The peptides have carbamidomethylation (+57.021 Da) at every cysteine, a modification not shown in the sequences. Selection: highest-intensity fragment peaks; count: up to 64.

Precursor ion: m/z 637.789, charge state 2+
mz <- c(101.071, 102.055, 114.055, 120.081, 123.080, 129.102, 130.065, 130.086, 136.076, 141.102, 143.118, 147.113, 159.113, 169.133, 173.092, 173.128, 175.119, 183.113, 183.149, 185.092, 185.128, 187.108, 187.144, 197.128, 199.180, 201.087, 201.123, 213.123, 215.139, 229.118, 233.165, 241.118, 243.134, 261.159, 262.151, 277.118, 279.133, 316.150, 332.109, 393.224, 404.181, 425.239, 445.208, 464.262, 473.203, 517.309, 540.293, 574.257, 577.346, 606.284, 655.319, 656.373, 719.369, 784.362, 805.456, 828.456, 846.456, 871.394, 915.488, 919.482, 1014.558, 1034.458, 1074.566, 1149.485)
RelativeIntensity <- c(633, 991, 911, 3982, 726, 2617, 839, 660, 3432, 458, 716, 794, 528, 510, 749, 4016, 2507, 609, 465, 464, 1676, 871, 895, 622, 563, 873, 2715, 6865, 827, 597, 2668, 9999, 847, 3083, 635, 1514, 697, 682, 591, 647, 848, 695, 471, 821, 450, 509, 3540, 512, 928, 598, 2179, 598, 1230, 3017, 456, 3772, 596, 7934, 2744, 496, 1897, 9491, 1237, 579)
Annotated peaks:
y1 +R: 175.119
y3 +FA: 393.224
y4 +F: 540.293
y5 +D: 655.319
y6 +E: 784.362
y7 +S: 871.394
y8 +Y: 1034.458
y9 +D: 1149.485
b2 +(+26.02)-VD: 241.118
b3 +Y: 404.181
b4-H2O: 473.203
a2: 213.123
internal SED: 332.109
immonium E: 102.055
immonium F: 120.081
immonium Y: 136.076
Matches:
1. (+26.02)-VDYSEDFFAR 0.85
2. something else 0.15
Monoisotopic mass: 1273.5615 Da; Cleavages seen: 8 of 9; Neutral mass: 1273.563 Da; Stretches of unproven order: F8-A9

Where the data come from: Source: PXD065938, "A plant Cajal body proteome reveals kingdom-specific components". Taxon: Nicotiana benthamiana. Recorded for this sample: material: leaf; extract: streptavidin-enriched biotinylated proteins; treatment: biotin labelling; method: Q Exactive HF, top7; pooled peak list. The proteins were cleaved with trypsin. Processing: isotope clusters collapsed and converted to charge 1; other peaks left as measured.